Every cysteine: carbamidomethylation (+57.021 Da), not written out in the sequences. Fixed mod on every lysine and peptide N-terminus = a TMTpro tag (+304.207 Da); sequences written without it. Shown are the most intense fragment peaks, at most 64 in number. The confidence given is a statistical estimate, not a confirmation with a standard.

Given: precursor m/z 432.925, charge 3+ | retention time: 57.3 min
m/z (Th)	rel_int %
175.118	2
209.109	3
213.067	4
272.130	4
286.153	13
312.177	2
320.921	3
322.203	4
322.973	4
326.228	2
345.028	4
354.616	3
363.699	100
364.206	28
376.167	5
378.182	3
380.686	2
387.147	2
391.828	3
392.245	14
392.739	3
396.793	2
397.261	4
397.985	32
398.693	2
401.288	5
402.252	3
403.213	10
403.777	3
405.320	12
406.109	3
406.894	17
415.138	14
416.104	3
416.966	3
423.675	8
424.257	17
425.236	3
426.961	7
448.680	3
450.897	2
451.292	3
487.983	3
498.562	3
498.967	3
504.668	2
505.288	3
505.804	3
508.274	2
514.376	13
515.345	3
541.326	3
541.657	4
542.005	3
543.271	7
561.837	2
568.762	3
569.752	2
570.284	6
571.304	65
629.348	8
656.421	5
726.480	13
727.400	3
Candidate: EHPDLILR [99%]
Formula: C52[13C]7H98N14[15N]2O16 | Calculated mass: 1295.7522 Da | Matched intensity: 20% | Cleavages seen: 5 of 7 | Protein match: SgaA (KY5_0274, A0A291Q127) | Organism: Streptomyces formicae
Peak annotations: 175.12 (y1); 286.15 (b2++); 401.29 (y3); 505.29 (b6++); 514.38 (y4); 561.84 (b7++); 571.30 (b2)

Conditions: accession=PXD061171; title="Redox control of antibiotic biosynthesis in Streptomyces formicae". Sampled organism(s): Streptomyces formicae. Sample details: material: whole-cell biomass; medium: SFM agar; time: 5 days growth. The protease used was trypsin. Instrument = Orbitrap Eclipse; fragmentation = CID.